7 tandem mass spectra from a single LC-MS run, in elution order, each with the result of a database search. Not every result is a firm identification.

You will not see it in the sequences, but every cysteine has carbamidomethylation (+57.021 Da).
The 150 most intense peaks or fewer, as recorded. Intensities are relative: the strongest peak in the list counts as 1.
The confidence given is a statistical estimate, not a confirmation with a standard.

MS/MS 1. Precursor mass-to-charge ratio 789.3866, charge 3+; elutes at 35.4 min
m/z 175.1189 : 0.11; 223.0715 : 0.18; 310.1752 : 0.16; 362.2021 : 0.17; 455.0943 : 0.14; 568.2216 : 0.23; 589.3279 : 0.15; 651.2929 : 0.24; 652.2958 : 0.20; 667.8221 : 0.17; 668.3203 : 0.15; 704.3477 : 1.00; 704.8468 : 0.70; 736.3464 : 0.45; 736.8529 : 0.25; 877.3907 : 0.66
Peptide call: EQQAGHTYHIKPVPEPEDYK (60%)
Precursor neutral mass: 2365.138 Da
Peak identities: 310.18 y2+, 877.39 y7+, 651.29 b6+, 568.22 internal-PEPED, 652.30 b6+ isotope

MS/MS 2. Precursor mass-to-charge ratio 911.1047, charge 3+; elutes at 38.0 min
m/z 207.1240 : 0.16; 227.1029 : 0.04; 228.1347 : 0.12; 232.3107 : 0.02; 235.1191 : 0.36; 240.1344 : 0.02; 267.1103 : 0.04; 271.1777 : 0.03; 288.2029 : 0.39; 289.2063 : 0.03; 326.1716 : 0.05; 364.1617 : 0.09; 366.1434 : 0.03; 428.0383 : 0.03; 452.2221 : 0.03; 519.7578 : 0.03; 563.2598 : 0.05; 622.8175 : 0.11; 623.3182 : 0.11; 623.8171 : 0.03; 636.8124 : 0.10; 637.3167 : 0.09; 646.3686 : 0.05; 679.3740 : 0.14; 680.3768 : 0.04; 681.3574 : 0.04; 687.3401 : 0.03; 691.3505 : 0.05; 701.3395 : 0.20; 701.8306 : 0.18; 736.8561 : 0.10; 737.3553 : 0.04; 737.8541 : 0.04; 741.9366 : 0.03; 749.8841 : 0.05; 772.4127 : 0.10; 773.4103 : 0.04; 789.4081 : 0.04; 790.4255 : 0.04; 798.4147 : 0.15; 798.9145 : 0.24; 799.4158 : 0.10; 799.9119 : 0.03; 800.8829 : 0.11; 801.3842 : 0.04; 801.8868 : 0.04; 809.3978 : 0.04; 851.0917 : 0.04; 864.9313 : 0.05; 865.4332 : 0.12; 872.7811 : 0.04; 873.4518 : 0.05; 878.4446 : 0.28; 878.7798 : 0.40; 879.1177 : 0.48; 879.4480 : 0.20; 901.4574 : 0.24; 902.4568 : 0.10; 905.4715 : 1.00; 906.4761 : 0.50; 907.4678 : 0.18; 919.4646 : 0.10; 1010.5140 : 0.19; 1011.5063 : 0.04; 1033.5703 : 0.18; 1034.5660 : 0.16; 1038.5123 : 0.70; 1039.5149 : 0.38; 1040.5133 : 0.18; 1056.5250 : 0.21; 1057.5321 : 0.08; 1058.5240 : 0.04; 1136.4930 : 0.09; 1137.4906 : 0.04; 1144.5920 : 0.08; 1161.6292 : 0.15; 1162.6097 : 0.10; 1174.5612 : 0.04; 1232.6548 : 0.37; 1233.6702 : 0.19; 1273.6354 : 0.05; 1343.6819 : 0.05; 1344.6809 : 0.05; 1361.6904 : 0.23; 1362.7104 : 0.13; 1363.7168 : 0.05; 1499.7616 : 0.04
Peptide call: LNVYRGS[Phospho]EHPHEAQKPEVYELR (99%)
Mods: phosphorylation on S7 | Calculated mass: 2730.2915 Da | Precursor neutral mass: 2730.292 Da
Peak identities: 288.20 y2+, 679.37 y5+, 905.47 y7+, 1033.57 y8+, 1161.63 y9+, 1232.65 y10+, 681.36 y11++, 749.88 y12++, 798.41 y13++, 228.13 b2+, 646.37 b5+, 1136.49 b9+, 271.18 y2-NH3+, 1144.59 y9-NH3+, 1343.68 y11-H2O+, 789.41 y13-H2O++, 772.41 b7-H3PO4+, 901.46 b8-H3PO4+, 1038.51 b9-H3PO4+, 519.76 b9-H3PO4++, 636.81 b11-H3PO4++, 701.34 b12-H3PO4++, 736.86 b13-H3PO4++, 800.88 b14-H3PO4++, 864.93 b15-H3PO4++, 878.44 p-H3PO4+++, 207.12 internal-HP-CO, 227.10 internal-PE, 235.12 internal-HP, 267.11 internal-EH, 326.17 internal-PEV, 364.16 internal-EHP, 563.26 internal-PHEAQ, 691.35 internal-PHEAQK, 289.21 y2+ isotope, 637.32 b11-H3PO4++ isotope, 680.38 y5+ isotope, 737.36 b13-H3PO4++ isotope, 737.85 b13-H3PO4++ 2nd isotope, 773.41 b7-H3PO4+ isotope, 798.91 y13++ isotope, 799.42 y13++ 2nd isotope, 799.91 y13++ 3rd isotope, 801.38 b14-H3PO4++ isotope, 801.89 b14-H3PO4++ 2nd isotope, 878.78 p-H3PO4+++ isotope, 879.12 p-H3PO4+++ 2nd isotope, 879.45 p-H3PO4+++ 3rd isotope, 902.46 b8-H3PO4+ isotope, 906.48 y7+ isotope, 1034.57 y8+ isotope, 1039.51 b9-H3PO4+ isotope, 1040.51 b9-H3PO4+ 2nd isotope, 1137.49 b9+ isotope, 1344.68 y11-H2O+ isotope

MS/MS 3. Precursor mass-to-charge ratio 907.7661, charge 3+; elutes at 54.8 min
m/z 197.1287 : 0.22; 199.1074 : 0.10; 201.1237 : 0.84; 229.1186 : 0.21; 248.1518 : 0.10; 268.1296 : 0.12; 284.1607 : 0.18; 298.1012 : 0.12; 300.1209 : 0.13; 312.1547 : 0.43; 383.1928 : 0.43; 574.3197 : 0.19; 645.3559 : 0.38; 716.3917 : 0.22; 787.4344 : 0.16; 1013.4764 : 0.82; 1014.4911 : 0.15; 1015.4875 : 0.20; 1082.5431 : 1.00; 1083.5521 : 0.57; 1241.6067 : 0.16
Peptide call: DITASPVLSETAPTSAPS[Phospho]EAAAANEIK (55%)
Precursor neutral mass: 2720.276 Da
Peak identities: 574.32 y5+, 645.36 y6+, 716.39 y7+, 787.43 y8+, 229.12 b2+, 1082.54 y11-H3PO4+, 312.15 b3-H2O+, 383.19 b4-H2O+, 201.12 a2+, 197.13 internal-PV, 199.11 internal-PT, 284.16 internal-SPV, 1083.55 y11-H3PO4+ isotope

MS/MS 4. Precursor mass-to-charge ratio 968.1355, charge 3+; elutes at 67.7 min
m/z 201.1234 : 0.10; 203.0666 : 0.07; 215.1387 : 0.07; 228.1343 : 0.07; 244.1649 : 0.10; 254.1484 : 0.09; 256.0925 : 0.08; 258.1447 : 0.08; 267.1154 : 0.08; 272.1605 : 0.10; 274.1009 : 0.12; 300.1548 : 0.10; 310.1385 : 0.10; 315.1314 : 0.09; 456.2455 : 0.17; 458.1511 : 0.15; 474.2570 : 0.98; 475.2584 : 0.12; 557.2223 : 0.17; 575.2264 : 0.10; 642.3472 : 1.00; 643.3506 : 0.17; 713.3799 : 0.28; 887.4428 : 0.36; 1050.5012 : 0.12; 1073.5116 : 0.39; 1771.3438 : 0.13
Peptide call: DSGDTVQVGEIIGTISEGAGESSAPAPTEK (60%)
Precursor neutral mass: 2901.385 Da
Peak identities: 474.26 y4+, 642.35 y6+, 713.38 y7+, 887.44 y9+, 1073.51 y11+, 203.07 b2+, 575.23 b6+, 258.14 y2-H2O+, 456.25 y4-H2O+, 458.15 b5-H2O+, 557.22 b6-H2O+, 201.12 internal-TV, 215.14 internal-TI, 228.13 internal-VQ, 254.15 internal-IGT-H2O, 256.09 internal-GDT-H2O, 272.16 internal-IGT, 274.10 internal-GDT, 300.15 internal-GEI, 315.13 internal-EGAG, 475.26 y4+ isotope, 643.35 y6+ isotope

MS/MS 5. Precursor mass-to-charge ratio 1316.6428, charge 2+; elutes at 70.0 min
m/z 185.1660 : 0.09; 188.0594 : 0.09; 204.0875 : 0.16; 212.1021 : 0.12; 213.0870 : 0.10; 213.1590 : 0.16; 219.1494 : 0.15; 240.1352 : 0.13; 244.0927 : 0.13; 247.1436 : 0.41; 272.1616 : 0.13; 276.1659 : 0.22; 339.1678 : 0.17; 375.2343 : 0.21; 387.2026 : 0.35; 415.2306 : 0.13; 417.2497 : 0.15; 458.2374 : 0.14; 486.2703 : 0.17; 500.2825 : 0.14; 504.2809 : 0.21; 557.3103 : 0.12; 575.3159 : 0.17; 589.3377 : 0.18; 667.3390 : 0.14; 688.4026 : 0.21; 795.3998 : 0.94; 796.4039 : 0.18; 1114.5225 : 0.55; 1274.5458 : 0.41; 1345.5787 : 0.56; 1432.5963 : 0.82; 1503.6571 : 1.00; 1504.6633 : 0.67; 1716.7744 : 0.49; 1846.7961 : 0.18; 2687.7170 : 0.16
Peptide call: FVVASALVENVASACGFDQYEVTR (99%)
Mods: only the fixed ones | Calculated mass: 2631.2639 Da | Precursor neutral mass: 2631.271 Da
Peak identities: 276.17 y2+, 375.23 y3+, 667.34 y5+, 795.40 y6+, 1114.52 y9+, 1274.55 y10+, 1345.58 y11+, 1503.66 y13+, 1716.77 y15+, 247.14 b2+, 417.25 b4+, 504.28 b5+, 575.32 b6+, 688.40 b7+, 486.27 b5-H2O+, 557.31 b6-H2O+, 219.15 a2+, 185.17 internal-LV-CO, 213.16 internal-LV, 244.09 internal-EN, 272.16 internal-SAL, 796.40 y6+ isotope, 1504.66 y13+ isotope

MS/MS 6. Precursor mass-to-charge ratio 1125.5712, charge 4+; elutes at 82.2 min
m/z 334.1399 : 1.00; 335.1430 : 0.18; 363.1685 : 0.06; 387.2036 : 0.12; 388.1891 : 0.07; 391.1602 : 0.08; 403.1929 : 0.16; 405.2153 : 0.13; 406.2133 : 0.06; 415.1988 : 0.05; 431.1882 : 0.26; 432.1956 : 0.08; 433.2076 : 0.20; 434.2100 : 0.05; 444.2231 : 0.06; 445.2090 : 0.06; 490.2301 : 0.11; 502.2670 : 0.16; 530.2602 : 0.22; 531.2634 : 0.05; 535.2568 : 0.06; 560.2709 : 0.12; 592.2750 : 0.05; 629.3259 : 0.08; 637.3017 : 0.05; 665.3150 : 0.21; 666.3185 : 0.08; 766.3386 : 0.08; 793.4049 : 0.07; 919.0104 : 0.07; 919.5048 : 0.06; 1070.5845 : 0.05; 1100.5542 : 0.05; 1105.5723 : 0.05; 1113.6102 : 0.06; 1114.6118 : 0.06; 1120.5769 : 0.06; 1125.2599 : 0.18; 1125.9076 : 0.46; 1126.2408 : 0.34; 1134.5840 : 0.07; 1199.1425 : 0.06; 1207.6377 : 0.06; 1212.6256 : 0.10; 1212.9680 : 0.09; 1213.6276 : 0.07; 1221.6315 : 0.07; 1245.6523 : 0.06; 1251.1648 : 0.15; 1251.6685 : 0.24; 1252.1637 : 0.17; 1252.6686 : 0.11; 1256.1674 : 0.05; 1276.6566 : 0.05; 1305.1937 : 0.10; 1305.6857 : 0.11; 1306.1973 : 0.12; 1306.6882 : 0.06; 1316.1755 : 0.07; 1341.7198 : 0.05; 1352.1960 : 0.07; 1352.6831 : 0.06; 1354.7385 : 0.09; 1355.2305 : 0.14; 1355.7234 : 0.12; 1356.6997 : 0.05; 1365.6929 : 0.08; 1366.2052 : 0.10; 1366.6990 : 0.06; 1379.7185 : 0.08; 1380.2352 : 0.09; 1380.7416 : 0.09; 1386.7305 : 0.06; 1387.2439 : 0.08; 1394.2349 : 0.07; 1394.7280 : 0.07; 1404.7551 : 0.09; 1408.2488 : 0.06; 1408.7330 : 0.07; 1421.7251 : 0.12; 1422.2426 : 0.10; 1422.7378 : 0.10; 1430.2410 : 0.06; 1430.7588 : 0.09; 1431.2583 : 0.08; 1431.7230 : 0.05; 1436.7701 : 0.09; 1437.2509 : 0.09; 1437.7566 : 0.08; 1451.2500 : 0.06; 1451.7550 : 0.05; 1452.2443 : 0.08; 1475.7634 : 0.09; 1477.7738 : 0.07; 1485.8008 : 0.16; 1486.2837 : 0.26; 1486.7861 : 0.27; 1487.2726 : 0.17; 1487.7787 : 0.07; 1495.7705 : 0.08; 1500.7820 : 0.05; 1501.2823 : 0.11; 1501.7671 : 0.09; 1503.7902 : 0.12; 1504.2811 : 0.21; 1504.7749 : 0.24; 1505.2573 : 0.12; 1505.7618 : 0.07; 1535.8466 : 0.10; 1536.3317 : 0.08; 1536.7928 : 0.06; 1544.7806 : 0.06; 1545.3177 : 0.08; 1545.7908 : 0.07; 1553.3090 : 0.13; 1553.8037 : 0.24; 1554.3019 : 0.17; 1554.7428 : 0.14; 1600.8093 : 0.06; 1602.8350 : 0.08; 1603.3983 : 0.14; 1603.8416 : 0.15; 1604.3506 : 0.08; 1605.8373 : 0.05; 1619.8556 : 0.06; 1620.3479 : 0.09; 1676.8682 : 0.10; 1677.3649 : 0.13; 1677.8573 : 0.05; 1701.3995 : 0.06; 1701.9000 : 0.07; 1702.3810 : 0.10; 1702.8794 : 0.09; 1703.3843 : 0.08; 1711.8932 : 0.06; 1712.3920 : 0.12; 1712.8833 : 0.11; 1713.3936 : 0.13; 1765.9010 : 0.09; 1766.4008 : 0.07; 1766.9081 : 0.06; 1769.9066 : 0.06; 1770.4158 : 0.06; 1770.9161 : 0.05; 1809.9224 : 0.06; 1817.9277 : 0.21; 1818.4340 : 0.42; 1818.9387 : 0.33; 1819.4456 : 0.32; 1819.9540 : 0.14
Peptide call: ADFVGFEVPDAFVVGYGLDYAERYRNLPYIGVLKPAVYES (90%)
Mods: none | Calculated mass: 4498.2525 Da | Precursor neutral mass: 4498.256 Da
Peak identities: 665.32 y6+, 793.40 y7+, 1251.16 y21++, 1503.79 y26++, 1553.31 y27++, 1602.84 y28++, 1711.89 y30++, 1817.93 y32++, 334.14 b3+, 433.21 b4+, 490.23 b5+, 637.30 b6+, 766.34 b7+, 1356.70 y23-NH3++, 1544.78 y27-NH3++, 415.20 b4-H2O+, 405.22 a4+, 530.26 internal-PDAFV, 560.27 internal-PAVYE, 629.33 internal-PDAFVV, 335.14 b3+ isotope, 434.21 b4+ isotope, 531.26 internal-PDAFV isotope, 666.32 y6+ isotope, 1251.67 y21++ isotope, 1252.16 y21++ 2nd isotope, 1252.67 y21++ 3rd isotope, 1504.28 y26++ isotope, 1504.77 y26++ 2nd isotope, 1553.80 y27++ isotope, 1554.30 y27++ 2nd isotope, 1712.39 y30++ isotope, 1712.88 y30++ 2nd isotope, 1713.39 y30++ 3rd isotope, 1818.43 y32++ isotope, 1818.94 y32++ 2nd isotope, 1819.45 y32++ 3rd isotope

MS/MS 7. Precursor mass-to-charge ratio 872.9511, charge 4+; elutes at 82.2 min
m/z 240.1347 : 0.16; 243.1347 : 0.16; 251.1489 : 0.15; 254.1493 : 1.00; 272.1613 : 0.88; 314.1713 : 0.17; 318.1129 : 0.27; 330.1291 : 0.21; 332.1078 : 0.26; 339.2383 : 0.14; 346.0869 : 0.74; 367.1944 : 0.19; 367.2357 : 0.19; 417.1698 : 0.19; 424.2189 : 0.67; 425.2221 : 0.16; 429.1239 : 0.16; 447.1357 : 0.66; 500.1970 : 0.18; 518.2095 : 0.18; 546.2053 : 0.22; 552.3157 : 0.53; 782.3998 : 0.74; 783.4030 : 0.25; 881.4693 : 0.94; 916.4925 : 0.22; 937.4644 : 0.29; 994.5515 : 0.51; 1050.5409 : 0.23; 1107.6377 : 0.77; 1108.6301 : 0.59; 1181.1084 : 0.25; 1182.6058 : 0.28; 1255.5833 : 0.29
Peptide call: GITLTDDDVVVGMEILEEESHVLIVTEKGYGK (90%)
Mods: none | Calculated mass: 3487.7644 Da | Precursor neutral mass: 3487.775 Da
Peak identities: 367.19 y3+, 424.22 y4+, 552.32 y5+, 782.40 y7+, 881.47 y8+, 994.55 y9+, 1107.64 y10+, 1181.11 y21++, 272.16 b3+, 254.15 b3-H2O+, 367.24 b4-H2O+, 243.13 internal-EI, 314.17 internal-DVV, 318.11 internal-GME, 330.13 internal-DDV, 332.11 internal-TDD, 346.09 internal-DDD, 447.14 internal-TDDD, 425.22 y4+ isotope, 783.40 y7+ isotope

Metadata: The sample was prepared from Bacillus subtilis. The peptides come from proteins digested with trypsin. Mass spectrometer used: TripleTOF 5600.